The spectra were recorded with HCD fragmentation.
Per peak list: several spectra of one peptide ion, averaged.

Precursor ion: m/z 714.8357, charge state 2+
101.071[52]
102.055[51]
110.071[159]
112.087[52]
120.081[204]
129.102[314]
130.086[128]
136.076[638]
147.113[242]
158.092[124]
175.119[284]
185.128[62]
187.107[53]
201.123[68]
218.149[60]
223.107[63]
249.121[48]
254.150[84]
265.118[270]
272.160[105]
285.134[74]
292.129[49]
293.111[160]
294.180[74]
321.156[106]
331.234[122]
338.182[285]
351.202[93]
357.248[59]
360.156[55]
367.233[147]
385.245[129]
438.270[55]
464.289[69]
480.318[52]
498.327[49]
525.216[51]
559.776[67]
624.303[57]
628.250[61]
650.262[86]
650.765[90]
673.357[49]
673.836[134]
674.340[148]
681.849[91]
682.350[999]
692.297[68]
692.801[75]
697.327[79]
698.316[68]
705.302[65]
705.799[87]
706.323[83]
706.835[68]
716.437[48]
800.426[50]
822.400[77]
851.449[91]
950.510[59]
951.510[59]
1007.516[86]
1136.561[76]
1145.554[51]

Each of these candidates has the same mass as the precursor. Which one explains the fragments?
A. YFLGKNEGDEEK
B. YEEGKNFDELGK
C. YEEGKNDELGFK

Selected: C, YEEGKNDELGFK.

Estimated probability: 0.99
Assigned peaks:
| m/z | ion |
|---|---|
| 102.055 | E immonium |
| 120.081 | F immonium |
| 129.102 | y1-18 |
| 130.086 | y1-17 |
| 136.076 | Y immonium |
| 147.113 | y1 |
| 265.118 | a2 |
| 293.111 | b2 |
| 294.180 | y2 |
| 351.202 | y3 |
| 464.289 | y4 |
| 559.776 | y10-18^2 |
| 624.303 | y11-18^2 |
| 706.323 | precursor-17^2 |
| 706.835 | precursor-17^2+i |
| 822.400 | y7 |
| 950.510 | y8 |
| 951.510 | y8+i |
| 1007.516 | y9 |
| 1136.561 | y10 |